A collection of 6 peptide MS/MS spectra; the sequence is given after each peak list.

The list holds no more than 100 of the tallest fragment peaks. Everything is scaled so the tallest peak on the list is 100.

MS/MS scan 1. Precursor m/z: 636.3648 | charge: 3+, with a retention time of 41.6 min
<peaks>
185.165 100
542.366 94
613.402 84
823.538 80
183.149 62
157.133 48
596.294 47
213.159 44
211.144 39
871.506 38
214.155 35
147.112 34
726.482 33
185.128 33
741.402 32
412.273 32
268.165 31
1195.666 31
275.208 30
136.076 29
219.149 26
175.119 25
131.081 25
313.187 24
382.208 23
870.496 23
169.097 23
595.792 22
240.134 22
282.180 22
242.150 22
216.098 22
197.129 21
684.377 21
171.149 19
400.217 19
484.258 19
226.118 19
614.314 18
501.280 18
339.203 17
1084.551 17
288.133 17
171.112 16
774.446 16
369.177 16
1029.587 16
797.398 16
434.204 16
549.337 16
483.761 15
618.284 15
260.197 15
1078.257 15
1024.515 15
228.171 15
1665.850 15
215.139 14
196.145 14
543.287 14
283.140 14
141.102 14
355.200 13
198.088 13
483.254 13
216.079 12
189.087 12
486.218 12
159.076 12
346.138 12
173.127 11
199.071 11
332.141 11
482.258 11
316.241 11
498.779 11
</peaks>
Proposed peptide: VLEEKLGDEAPIAPAVKK
Assignment confidence: 0.90
Peak assignments: a2 = 185.165; y5 = 542.366; y6 = 613.402; y8 = 823.538; b2 = 213.159; y1 = 147.112; y7 = 726.482; y8(2+) = 412.273; PAV internal = 268.165; y12 = 1195.666; y2 = 275.208; APA internal = 240.134; API internal = 282.180; APAV internal = 339.203; b10 = 1084.551; y15-18(2+) = 774.446; PIAPAV internal = 549.337

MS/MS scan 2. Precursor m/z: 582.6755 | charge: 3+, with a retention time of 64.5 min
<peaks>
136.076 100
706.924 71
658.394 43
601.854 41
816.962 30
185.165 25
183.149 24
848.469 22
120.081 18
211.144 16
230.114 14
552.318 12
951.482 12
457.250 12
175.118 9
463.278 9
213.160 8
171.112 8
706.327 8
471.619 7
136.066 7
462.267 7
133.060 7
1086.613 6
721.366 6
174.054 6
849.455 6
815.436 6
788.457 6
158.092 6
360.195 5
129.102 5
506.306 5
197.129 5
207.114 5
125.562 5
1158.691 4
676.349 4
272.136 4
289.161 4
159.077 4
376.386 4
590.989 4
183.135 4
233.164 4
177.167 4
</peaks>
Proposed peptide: IGYPLVVRPSYVLGGR
Assignment confidence: 0.99
Peak assignments: immonium Y = 136.076; y13(2+) = 706.924; y12(2+) = 658.394; y11(2+) = 601.854; y15(2+) = 816.962; LV-28 internal = 185.165; PL-28 internal = 183.149; PL internal = 211.144; y10(2+) = 552.318; y1 = 175.118; LV internal = 213.160; b2 = 171.112; y13(3+) = 471.619; y14(2+) = 788.457; y1-17 = 158.092; y3-17 = 272.136; y3 = 289.161

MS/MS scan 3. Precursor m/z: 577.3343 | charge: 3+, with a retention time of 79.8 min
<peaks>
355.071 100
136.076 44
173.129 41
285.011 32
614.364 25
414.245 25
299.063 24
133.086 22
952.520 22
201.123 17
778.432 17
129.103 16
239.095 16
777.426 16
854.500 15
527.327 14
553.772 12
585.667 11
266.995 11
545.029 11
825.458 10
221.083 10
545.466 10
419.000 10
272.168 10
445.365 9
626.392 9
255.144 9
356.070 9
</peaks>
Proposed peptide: DLGKIDLVVYSLAAPR
Assignment confidence: 0.90
Peak assignments: immonium Y = 136.076; y6 = 614.364; y4 = 414.245; a2 = 201.123; b15(2+) = 778.432; y7 = 777.426; b8 = 854.500; b5 = 527.327; y2 = 272.168; y2-17 = 255.144

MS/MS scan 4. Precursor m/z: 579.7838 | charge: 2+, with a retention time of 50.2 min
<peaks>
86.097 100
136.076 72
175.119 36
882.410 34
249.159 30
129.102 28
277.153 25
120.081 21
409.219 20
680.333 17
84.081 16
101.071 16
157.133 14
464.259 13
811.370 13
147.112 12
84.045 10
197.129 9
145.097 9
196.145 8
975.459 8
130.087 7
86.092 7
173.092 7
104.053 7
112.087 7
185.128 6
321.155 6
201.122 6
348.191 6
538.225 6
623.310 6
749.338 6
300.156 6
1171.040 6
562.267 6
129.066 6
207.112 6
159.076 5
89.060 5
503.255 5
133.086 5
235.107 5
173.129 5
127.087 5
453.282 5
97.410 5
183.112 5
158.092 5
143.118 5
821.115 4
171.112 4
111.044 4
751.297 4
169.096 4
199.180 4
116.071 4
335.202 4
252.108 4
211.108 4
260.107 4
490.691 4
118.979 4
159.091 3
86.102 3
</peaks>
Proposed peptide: LYAMGVDAYR
Assignment confidence: 0.99
Peak assignments: immonium L/I = 86.097; immonium Y = 136.076; y1 = 175.119; y8 = 882.410; a2 = 249.159; b2 = 277.153; y3 = 409.219; y6 = 680.333; y7 = 811.370; immonium M = 104.053; immonium R-17 = 112.087; y2-17 = 321.155; b3 = 348.191; y5 = 623.310; YA-28 internal = 207.112; YA internal = 235.107; y1-17 = 158.092; AMG internal = 260.107

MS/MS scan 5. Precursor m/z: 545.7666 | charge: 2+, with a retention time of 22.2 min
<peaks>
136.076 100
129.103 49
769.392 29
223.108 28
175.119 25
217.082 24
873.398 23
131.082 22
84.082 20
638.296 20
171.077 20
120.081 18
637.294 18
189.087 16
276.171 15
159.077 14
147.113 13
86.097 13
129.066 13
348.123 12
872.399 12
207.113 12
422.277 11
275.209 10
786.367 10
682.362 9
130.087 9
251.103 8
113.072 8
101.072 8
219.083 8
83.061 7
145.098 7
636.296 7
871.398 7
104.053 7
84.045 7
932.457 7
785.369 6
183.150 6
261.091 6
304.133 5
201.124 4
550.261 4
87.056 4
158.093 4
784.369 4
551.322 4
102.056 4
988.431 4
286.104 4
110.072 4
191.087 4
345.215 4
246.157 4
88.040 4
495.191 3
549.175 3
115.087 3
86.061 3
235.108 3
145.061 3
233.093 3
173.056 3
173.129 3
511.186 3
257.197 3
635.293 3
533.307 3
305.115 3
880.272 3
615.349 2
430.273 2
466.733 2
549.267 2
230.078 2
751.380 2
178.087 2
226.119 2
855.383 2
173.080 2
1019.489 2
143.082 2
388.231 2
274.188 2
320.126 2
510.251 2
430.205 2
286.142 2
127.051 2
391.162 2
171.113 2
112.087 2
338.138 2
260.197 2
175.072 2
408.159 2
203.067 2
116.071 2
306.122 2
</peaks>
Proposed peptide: ASYSMEFKK
Assignment confidence: 0.99
Peak assignments: immonium Y = 136.076; y1-18 = 129.103; y6 = 769.392; a2 = 131.082; immonium K-17 = 84.082; immonium F = 120.081; b2 = 159.077; y1 = 147.113; SME internal = 348.123; y3 = 422.277; y2 = 275.209; y5 = 682.362; y1-17 = 130.087; immonium M = 104.053; immonium E-18 = 84.045; y7 = 932.457; b3-18 = 304.133; y4 = 551.322; immonium E = 102.056; SMEF internal = 495.191; YSME internal = 511.186; y2-18 = 257.197; y4-18 = 533.307; y7(2+) = 466.733; y6-18 = 751.380; y8 = 1019.489; SYS-18 internal = 320.126; y8(2+) = 510.251; b4-18 = 391.162; SYS internal = 338.138; MEF internal = 408.159

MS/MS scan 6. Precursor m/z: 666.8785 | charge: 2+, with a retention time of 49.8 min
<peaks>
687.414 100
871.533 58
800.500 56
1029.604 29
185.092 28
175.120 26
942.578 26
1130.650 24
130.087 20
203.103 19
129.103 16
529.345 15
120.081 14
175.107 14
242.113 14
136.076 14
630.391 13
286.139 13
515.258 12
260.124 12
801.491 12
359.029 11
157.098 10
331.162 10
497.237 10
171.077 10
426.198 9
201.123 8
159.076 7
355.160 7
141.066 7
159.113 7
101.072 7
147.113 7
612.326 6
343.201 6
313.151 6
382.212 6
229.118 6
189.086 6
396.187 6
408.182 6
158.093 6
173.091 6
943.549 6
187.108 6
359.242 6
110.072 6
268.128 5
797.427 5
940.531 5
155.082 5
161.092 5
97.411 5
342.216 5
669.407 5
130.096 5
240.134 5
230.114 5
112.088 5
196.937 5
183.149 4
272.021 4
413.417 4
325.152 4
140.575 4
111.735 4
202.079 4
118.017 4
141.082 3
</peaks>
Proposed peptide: TTTSAAIGTGLALR
Assignment confidence: 0.99
Peak assignments: y7 = 687.414; y9 = 871.533; y8 = 800.500; y11 = 1029.604; b2-18 = 185.092; y1 = 175.120; y10 = 942.578; y12 = 1130.650; b2 = 203.103; y5 = 529.345; a2 = 175.107; TSA-18 internal = 242.113; y6 = 630.391; b3-18 = 286.139; TSA internal = 260.124; TSAA internal = 331.162; TS-18 internal = 171.077; SA internal = 159.076; SA-18 internal = 141.066; TS internal = 189.086; y1-17 = 158.093; y3 = 359.242; TS-28 internal = 161.092; y3-17 = 342.216; y7-18 = 669.407; SAA internal = 230.114; immonium R-17 = 112.088

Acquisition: Digestion was done with trypsin. Acquired on Q Exactive with HCD.